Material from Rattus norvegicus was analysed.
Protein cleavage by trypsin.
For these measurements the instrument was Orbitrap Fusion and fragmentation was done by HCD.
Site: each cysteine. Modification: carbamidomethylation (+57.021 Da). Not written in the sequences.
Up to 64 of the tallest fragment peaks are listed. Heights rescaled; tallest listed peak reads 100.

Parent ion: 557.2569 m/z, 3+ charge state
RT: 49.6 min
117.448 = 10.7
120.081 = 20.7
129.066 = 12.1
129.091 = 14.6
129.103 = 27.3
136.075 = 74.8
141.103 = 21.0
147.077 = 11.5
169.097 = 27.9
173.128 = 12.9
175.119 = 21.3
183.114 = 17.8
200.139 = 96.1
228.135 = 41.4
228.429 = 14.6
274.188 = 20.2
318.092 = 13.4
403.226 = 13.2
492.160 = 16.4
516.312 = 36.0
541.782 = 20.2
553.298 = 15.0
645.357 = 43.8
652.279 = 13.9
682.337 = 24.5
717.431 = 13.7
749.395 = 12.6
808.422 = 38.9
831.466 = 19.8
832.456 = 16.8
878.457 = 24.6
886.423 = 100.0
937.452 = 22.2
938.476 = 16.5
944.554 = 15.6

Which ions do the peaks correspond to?
175.119	y1
274.188	y2
403.226	y3
516.312	y4
645.357	y5
808.422	y6
937.452	y7
492.160	b5
147.077	a2
318.092	internal DSD
136.075	Y immonium

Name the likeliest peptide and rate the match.
SSDSDLQEYELEVR
Posterior probability: 99%
Other contenders: none